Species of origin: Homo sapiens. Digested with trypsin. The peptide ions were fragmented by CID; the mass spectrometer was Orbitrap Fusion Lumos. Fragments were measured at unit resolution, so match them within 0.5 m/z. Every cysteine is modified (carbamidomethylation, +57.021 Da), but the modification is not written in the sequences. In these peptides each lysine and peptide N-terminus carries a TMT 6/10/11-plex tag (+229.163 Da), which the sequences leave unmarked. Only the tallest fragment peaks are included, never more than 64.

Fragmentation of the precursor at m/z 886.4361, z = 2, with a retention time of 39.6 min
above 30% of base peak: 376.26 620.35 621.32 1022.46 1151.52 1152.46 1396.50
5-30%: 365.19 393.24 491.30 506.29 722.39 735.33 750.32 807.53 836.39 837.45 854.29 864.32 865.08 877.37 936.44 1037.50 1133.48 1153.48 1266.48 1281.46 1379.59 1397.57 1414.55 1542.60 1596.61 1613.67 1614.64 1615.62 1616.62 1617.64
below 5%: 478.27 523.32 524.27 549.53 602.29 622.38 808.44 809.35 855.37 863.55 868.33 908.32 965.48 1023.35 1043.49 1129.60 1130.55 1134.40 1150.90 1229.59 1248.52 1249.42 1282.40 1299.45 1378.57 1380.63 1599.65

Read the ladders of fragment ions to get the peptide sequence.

A neutral mass of 1770.858 Da follows from the precursor at m/z 886.4361 with charge 2+.

The y ladder begins at 19.018 (water plus a proton) and is read from the C-terminus:
y1 376.26: +357.24 = K(+229.16)
y2 491.30: +115.04 = D
y3 620.35: +129.05 = E
y4 735.33: +114.98 = D
y5 836.39: +101.06 = T
y6 965.48: +129.09 = E
y7 1022.46: +56.98 = G
y8 1151.52: +129.06 = E
y9 1266.48: +114.96 = D
y10 1379.59: +113.11 = L/I
Intact peptide (MH+) less the final y ion: 392.27 = Y with the terminal +229.16

b series, N-terminal residue first, counted from a proton (1.007):
b1 393.24: +392.23 = Y with the terminal +229.16
b2 506.29: +113.05 = L/I
b3 621.32: +115.03 = D
b4 750.32: +129.00 = E
b5 807.53: +57.21 = G
b6 936.44: +128.91 = E
b7 1037.50: +101.06 = T
b9 1281.46: +243.96 = a gap that could be D + E, or F + P, or L/I + M, or M(+15.99) + P
b10 1396.50: +115.04 = D
Going from the last b ion to the whole peptide (MH+ minus water): 357.35 = K(+229.16)

Answer: the peptide is YLDEGETDEDK, with calculated mass 1770.857 Da. The steps do not tell L from I, so the letters chosen there are not shown by the ladders.

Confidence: 0.99
Identified fragments: y1 376.26; y2 491.30; y3 620.35; y4 735.33; y5 836.39; y6 965.48; y7 1022.46; y8 1151.52; y9 1266.48; y10 1379.59; b1 393.24; b2 506.29; b3 621.32; b4 750.32; b5 807.53; b6 936.44; b7 1037.50; b9 1281.46; b10 1396.50; y3-18 602.29; y8-18 1133.48; y9-18 1248.52; b10-18 1378.57; a1 365.19; a2 478.27; a4 722.39; precursor-18^2 877.37; b3 iso1 622.38; b5 iso1 808.44; y5 iso1 837.45; y7 iso1 1023.35; b9 iso1 1282.40; y10 iso1 1380.63; b10 iso1 1397.57